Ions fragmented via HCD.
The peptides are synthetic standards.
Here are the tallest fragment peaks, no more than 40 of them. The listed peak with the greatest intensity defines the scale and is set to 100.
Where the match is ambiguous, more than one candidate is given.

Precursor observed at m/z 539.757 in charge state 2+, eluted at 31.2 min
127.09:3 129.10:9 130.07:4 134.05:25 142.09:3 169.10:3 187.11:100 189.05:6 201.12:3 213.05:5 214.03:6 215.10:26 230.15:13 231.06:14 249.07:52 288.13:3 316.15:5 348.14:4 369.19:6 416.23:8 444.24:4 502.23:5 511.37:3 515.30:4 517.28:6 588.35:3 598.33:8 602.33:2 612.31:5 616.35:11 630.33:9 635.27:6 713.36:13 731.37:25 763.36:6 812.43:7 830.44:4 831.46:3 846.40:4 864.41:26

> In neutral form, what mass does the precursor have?
With 1.00728 as the proton mass, (m/z − 1.00728) × 2 = 1077.499 Da.

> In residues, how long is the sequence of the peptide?
9 residues in total.

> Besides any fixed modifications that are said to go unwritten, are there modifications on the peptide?
The answer is no.

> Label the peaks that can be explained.
134.05  y1
249.07  y2
348.14  y3
635.27  y5
763.36  y6
864.41  y7
215.10  b2
316.15  b3
444.24  b4
630.33  b5
731.37  b6
830.44  b7
231.06  y2-H2O
846.40  y7-H2O
612.31  b5-H2O
713.36  b6-H2O
812.43  b7-H2O
187.11  a2
602.33  a5
201.12  internal VT
230.15  internal TK
288.13  internal WT
416.23  internal TKW
502.23  internal WTVD
515.30  internal VTKW
517.28  internal TKWT

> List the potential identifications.
DVTKWTVDD
Posterior probability: 0.99